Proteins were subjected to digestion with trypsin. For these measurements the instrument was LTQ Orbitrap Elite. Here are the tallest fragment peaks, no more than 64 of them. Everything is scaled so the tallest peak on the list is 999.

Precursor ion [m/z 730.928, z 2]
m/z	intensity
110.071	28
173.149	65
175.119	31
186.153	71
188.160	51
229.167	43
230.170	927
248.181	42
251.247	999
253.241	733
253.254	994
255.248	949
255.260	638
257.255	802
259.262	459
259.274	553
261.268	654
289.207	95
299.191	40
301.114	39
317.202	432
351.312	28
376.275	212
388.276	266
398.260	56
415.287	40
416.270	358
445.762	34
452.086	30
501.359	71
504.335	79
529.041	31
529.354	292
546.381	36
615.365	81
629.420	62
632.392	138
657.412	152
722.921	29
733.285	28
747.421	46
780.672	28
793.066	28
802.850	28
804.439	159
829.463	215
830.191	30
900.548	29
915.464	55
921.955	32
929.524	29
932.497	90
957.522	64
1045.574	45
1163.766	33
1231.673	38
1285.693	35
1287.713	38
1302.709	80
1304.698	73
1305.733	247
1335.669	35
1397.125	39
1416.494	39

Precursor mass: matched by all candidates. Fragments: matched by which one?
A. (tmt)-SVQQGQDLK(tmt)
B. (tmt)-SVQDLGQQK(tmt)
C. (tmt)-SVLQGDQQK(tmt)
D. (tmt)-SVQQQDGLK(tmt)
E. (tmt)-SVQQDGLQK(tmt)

Answer: C

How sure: 0.99
Interpreted peaks:
230.170: tag ion
289.207: a1
301.114: internal QGD
317.202: b1
376.275: y1
388.276: a2
398.260: b2-H2O
416.270: b2
501.359: a3
504.335: y2
529.354: b3
615.365: y3-NH3
629.420: a4
632.392: y3
657.412: b4
747.421: y4
804.439: y5
829.463: b6
915.464: y6-NH3
929.524: a7
932.497: y6
957.522: b7
1045.574: y7